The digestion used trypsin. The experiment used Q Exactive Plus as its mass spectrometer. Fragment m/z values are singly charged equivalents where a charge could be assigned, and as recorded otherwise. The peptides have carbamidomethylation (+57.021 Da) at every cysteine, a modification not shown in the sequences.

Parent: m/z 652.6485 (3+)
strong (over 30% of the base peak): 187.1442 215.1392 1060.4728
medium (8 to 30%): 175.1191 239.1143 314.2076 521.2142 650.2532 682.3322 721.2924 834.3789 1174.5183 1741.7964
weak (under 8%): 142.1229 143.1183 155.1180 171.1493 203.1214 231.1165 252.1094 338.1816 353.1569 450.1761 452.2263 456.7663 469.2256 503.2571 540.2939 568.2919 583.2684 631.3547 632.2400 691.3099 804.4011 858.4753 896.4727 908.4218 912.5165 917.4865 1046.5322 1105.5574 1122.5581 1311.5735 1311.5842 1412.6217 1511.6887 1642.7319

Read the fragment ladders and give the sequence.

Precursor (3+) at m/z 652.6485: neutral mass 1954.924 Da.

The y-ion series, read from the C-terminus, with a start of 19.018 (water plus a proton):
y1 175.1191: +156.1013 = R
y3 450.1761: +275.0570 = tentatively C(+57.02) + D, order unknown
y4 521.2142: +71.0381 = A
y5 650.2532: +129.0390 = E
y6 721.2924: +71.0392 = A
y7 834.3789: +113.0865 = L/I
y9 1060.4728: +226.0939 = tentatively E + P, order unknown
y10 1174.5183: +114.0455 = N
y11 1311.5735: +137.0552 = H
y12 1412.6217: +101.0482 = T
y13 1511.6887: +99.0670 = V
y14 1642.7319: +131.0432 = M
y15 1741.7964: +99.0645 = V
End of the y ladder to MH+: 214.13 = tentatively L/I + T, order unknown

Here is the b series, read from the N-terminus and starting from a proton (1.007):
b2 215.1392: +214.1319 = tentatively L/I + T, order unknown
b3 314.2076: +99.0684 = V
b? 896.4727: +582.2651 = an open gap
b? 1122.5581: +226.0854 = tentatively E + P, order unknown

The steps fix [214.1319 Da]VMVTHN[226.0854 Da]LAEA[275.0570 Da]R, where a mass stands for residues that they leave open. Any L could be I.

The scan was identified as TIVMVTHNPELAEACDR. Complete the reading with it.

214.1319: TI, 214.132 by calculation
226.0854: PE, 226.095 by calculation
275.0570: C[Carbamidomethyl]D, 275.058 by calculation
Whole peptide: calculated 1954.924 Da, measured 1954.924.

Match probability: 99%
Assigned peaks: 175.1191 y(1), 187.1442 a(2), 203.1214 internal-VM-CO, 215.1392 b(2), 231.1165 internal-VM, 239.1143 internal-TH, 252.1094 internal-HN, 314.2076 b(3), 338.1816 internal-VTH, 353.1569 internal-THN, 450.1761 y(3), 452.2263 internal-VTHN, 469.2256 internal-MVTH, 521.2142 y(4), 632.2400 y(5)-H2O, 650.2532 y(5), 721.2924 y(6), 834.3789 y(7), 896.4727 b(8), 1060.4728 y(9), 1122.5581 b(10), 1174.5183 y(10), 1311.5735 y(11), 1412.6217 y(12), 1511.6887 y(13), 1642.7319 y(14), 1741.7964 y(15)